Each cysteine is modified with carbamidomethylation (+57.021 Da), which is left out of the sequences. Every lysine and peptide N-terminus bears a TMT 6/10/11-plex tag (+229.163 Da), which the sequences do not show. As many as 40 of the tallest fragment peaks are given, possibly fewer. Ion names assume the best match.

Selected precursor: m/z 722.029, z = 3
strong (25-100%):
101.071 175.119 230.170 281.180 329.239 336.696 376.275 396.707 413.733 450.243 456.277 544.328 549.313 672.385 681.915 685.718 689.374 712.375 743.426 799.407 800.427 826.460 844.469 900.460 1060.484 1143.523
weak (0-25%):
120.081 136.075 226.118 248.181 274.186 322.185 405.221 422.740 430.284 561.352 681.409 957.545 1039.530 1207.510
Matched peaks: {"y1 +R": 175.119, "y2 +F": 322.185, "y3 +Q": 450.243, "y4 +V": 549.313, "y5 +Y": 712.375, "y6 +S": 799.407, "y7 +T": 900.460, "y8 +C": 1060.484, "y9 +M(ox)": 1207.510, "b1 +V": 329.239, "b2 +T": 430.284, "b3 +N": 544.328, "b4 +Q": 672.385, "b5 +A": 743.426, "b6 +T": 844.469, "b7 +I": 957.545, "y9-64": 1143.523, "b6-18": 826.460, "Q immonium": 101.071, "F immonium": 120.081, "Y immonium": 136.075, "intact tag": 230.170}
Proposed sequence: VTNQATIM(ox)CTSYVQFR
Probability: 99%
Modifications: oxidation on M8 | Bond coverage: 15 of 15 | Species: Gallus gallus | Observed mass: 2163.065 Da | Residues the ladder does not order: none

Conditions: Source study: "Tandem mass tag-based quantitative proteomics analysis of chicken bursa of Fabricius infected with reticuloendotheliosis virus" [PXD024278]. The sample originates from Gallus gallus. Conditions of this sample: strain: specific-pathogen-free chicken; material: bursa of Fabricius; fraction: 8. Cleavage enzyme: trypsin. Which instrument and fragmentation? Q Exactive Plus and HCD.